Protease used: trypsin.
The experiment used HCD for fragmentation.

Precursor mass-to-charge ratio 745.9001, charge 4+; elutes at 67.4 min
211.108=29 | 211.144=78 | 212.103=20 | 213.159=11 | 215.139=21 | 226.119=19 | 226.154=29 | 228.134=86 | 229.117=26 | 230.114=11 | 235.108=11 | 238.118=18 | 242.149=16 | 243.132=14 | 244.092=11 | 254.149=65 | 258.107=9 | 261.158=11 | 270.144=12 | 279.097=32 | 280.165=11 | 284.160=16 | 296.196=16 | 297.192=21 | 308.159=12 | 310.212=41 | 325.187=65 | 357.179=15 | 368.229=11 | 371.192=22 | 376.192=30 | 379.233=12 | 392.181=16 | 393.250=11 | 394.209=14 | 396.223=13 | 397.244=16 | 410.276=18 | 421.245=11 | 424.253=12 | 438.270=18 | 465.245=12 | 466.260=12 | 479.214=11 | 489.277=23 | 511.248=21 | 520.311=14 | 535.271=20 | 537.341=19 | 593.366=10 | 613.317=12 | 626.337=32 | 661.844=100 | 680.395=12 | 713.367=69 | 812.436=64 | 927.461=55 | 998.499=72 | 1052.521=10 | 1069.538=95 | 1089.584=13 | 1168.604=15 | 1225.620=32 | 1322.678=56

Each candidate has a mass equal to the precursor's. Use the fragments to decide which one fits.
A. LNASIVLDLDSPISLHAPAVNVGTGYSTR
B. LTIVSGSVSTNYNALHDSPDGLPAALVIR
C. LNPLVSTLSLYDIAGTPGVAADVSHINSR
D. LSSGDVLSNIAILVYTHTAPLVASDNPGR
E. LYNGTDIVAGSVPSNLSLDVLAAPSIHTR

Candidate C: LNPLVSTLSLYDIAGTPGVAADVSHINSR. Matched b and y ions by option: 1 for A, 1 for B, 18 for C, 0 for D and 0 for E.

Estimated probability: 0.99
Peak identities: 211.108 b2-NH3, 211.144 int(PL), 212.103 int(NP), 213.159 int(LV), 215.139 int(TL), 228.134 b2, 229.117 int(DI), 230.114 int(AGT), 242.149 int(IAG), 254.149 int(PGV), 258.107 int(AAD), 279.097 int(YD), 297.192 a3, 308.159 b3-NH3, 310.212 int(PLV), 325.187 b3, 357.179 int(DIAG), 376.192 y3, 392.181 int(LYD), 396.223 int(PGVAA), 397.244 int(PLVS), 410.276 a4, 421.245 b4-NH3, 424.253 int(NPLV), 438.270 b4, 479.214 int(SLYD), 489.277 y4, 511.248 int(PGVAAD), 520.311 b5-NH3, 535.271 y10(2+), 537.341 b5, 613.317 y12(2+), 626.337 y5, 661.844 y13(2+), 713.367 y6, 812.436 y7, 927.461 y8, 998.499 y9, 1069.538 y10, 1168.604 y11, 1225.620 y12, 1322.678 y13